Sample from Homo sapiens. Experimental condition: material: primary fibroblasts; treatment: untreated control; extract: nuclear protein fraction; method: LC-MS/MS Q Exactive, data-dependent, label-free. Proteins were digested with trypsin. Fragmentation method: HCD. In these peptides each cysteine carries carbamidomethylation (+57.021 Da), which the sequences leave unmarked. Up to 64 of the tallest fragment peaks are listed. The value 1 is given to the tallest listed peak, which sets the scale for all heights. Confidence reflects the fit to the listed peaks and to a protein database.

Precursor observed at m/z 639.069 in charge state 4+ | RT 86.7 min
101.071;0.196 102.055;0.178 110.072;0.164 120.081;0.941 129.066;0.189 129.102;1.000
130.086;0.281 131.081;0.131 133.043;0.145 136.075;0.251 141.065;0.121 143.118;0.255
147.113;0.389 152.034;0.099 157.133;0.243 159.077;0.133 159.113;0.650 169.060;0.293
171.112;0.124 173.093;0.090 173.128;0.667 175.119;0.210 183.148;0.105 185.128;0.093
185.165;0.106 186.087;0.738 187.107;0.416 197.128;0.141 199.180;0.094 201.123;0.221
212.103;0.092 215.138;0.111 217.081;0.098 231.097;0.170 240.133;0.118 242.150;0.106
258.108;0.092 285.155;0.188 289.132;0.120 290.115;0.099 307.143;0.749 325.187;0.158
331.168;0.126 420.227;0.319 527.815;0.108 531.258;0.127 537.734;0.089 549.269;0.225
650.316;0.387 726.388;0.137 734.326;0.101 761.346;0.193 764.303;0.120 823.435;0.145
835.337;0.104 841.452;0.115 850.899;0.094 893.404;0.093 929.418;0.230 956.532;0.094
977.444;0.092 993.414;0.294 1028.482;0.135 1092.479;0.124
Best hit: GQVAKKEDLISAFGTDDQTEICK (very likely, 90%)
Mods: only the fixed ones
Calculated monoisotopic mass: 2552.2428 Da
Matched intensity: 47%
Bonds covered: 8 of 22
Source protein: Ribosome maturation protein SBDS (SBDS, Q9Y3A5)
Protein positions: 63-85
Taxon: Homo sapiens
Precursor neutral mass: 2552.247 Da
Order taken from the database: G1-Q2, A4-D16, D17-Q18
Fragment assignments: 147.113 (y1 +K) | 307.143 (y2 +C) | 420.227 (y3 +I) | 549.269 (y4 +E) | 650.316 (y5 +T) | 893.404 (y7 +DQ) | 186.087 (b2 +GQ) | 285.155 (b3 +V) | 129.102 (y1-H2O) | 130.086 (y1-NH3) | 289.132 (y2-H2O) | 290.115 (y2-NH3) | 531.258 (y4-H2O) | 761.346 (y6-NH3) | 169.060 (b2-NH3) | 101.071 (Q immonium) | 102.055 (E immonium) | 120.081 (F immonium) | 133.043 (C(cam) immonium)